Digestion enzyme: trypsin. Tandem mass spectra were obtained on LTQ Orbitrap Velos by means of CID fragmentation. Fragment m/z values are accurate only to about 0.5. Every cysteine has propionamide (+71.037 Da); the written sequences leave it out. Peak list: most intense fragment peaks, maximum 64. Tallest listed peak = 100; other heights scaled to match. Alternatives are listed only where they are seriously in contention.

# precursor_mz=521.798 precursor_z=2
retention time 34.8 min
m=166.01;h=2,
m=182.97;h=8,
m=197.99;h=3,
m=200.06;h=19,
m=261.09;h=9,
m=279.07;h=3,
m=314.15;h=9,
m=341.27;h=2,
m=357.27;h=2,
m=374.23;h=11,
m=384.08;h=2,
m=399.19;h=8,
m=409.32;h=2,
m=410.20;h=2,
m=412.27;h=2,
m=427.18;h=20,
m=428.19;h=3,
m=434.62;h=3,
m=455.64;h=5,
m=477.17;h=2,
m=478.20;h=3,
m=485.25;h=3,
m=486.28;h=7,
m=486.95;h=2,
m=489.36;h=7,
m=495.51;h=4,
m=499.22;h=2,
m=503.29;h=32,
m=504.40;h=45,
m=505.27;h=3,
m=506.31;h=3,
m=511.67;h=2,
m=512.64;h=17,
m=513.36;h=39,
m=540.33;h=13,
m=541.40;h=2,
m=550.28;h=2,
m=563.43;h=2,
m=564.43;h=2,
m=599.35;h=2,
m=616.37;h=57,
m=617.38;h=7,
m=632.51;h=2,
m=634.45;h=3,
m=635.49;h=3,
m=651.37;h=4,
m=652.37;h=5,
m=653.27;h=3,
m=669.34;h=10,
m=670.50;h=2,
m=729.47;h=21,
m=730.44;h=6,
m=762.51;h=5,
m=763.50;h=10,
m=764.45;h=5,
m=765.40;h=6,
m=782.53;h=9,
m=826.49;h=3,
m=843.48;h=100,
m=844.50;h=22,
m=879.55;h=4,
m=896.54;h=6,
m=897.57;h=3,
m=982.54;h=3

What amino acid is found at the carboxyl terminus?
Lysine (K)

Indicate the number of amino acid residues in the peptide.
The peptide is 9 residues long.

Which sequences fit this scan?
AQNLLEINK (0.99)

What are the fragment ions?
- y2, 261.09
- y3, 374.23
- y4, 503.29
- y5, 616.37
- y6, 729.47
- y7, 843.48
- b2, 200.06
- b3, 314.15
- b4, 427.18
- b5, 540.33
- b6, 669.34
- b7, 782.53
- b8, 896.54
- y3-NH3, 357.27
- y4-H2O, 485.25
- y5-NH3, 599.35
- y7-NH3, 826.49
- b2-NH3, 182.97
- b6-H2O, 651.37
- b6-NH3, 652.37
- b7-NH3, 765.40
- b8-NH3, 879.55
- a4, 399.19
- precursor-H2O^2+, 512.64
- b4 isotope, 428.19
- b5 isotope, 541.40
- y5 isotope, 617.38
- b6-NH3 isotope, 653.27
- b6 isotope, 670.50
- y6 isotope, 730.44
- y7 isotope, 844.50
- b8 isotope, 897.57

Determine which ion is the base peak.
The peak at m/z 843.48 is the ion y7, which here means the last 7 residues (NLLEINK), charge 1+.

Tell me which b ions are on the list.
b2, b3, b4, b5, b6, b7 and b8.